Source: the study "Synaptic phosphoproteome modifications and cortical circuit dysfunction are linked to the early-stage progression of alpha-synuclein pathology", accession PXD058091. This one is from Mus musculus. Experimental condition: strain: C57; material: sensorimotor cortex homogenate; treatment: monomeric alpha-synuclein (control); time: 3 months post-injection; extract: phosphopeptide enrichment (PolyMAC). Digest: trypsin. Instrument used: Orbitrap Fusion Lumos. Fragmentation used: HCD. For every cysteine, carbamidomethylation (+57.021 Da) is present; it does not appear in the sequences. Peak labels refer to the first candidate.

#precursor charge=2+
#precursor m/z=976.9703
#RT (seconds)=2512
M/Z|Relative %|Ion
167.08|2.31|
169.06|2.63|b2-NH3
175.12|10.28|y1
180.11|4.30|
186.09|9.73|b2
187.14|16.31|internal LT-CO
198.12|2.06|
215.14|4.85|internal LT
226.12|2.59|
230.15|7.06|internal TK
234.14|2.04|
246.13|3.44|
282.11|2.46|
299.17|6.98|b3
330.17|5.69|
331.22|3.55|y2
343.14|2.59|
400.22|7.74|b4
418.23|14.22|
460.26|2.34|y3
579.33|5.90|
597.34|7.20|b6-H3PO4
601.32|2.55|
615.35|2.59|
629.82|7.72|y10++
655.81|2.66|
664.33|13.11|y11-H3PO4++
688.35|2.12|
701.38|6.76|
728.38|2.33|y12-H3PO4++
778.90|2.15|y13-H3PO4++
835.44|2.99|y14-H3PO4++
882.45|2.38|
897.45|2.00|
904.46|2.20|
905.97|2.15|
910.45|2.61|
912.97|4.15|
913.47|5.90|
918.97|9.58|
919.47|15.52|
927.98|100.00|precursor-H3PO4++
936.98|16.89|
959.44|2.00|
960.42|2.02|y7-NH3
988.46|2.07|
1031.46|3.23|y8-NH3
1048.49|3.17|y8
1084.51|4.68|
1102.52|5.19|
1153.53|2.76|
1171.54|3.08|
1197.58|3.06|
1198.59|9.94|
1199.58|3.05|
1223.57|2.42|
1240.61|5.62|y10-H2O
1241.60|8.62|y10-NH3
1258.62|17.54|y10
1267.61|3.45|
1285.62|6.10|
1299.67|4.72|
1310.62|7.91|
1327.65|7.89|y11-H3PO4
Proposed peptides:
  GQLTKS[+79.9663]PLAQMEEERR (99%)
PTMs: phosphorylation on S6
Theoretical neutral mass: 1951.9187 Da
Precursor mass error: +3.8 ppm
Bond coverage: 8 of 15
Source protein: Septin-7 (Septin7, O55131)
Observed mass: 1951.926 Da